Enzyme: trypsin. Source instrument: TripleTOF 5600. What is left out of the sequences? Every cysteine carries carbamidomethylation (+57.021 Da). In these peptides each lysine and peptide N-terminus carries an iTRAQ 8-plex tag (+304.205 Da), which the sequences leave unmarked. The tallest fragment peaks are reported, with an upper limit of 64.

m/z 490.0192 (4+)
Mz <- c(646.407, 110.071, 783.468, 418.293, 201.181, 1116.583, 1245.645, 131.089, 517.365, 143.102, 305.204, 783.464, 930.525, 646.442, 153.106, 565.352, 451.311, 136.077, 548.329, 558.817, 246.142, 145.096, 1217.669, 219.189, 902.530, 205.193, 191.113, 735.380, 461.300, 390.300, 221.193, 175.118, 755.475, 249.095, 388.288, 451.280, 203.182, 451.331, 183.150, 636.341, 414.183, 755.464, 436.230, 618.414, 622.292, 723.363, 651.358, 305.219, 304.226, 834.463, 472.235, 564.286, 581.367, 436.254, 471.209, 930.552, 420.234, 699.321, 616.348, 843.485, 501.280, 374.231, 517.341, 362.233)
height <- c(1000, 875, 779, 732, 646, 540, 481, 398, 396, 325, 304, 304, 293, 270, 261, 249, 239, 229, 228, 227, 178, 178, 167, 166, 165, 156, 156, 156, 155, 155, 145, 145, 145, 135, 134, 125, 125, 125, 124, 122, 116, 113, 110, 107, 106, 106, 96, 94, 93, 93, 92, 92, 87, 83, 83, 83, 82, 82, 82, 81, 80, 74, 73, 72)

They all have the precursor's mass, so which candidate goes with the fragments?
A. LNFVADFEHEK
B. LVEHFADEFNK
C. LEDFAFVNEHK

Choice B, LVEHFADEFNK. Matched ions (b and y): 2 for A, 10 for B and 3 for C.

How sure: 0.99
Peak assignments: {"y1": 451.311, "y2": 565.352, "b1": 418.293, "b2": 517.365, "b3": 646.407, "b4": 783.468, "b5": 930.525, "b6^2": 501.280, "b7": 1116.583, "b8": 1245.645, "y2-NH3": 548.329, "a1": 390.300, "a3": 618.414, "a4": 755.464, "a5": 902.530, "Imm-H": 110.071}